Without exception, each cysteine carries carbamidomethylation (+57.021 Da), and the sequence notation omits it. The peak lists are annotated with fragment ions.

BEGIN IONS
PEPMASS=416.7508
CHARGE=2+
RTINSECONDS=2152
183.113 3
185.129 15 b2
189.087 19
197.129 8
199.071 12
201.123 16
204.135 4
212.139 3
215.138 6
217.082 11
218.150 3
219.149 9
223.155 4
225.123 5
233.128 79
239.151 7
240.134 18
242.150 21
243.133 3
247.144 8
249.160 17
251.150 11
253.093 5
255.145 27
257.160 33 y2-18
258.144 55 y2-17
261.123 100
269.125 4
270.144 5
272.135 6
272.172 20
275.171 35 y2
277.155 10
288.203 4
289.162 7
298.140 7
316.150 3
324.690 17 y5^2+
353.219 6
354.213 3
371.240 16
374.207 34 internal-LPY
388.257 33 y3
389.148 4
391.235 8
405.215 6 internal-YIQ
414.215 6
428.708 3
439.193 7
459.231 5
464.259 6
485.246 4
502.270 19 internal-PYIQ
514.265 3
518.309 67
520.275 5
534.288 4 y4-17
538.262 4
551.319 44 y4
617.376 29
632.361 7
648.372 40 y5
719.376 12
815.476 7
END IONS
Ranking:
1) ALPYIQK: strong, 90%
PTMs: none
Formula: C40H65N9O10
Error: +1.9 ppm
Matched intensity: 33%
Bond coverage: 4 of 6
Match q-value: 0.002
Protein's organism: Leishmania mexicana
Measured neutral mass: 831.487 Da

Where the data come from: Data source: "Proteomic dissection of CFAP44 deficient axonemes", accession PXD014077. Species sampled: Leishmania mexicana MHOM/GT/2001/U1103. The sample: strain: MHOM/GT/2001/U1103 Cas9 T7; material: flagellar skeletons (axonemes) of promastigotes; genotype: parental (Cas9 T7); extract: detergent- and salt-insoluble flagellar skeleton fraction. Peptides were produced with trypsin as the protease. Setup: Q Exactive, HCD.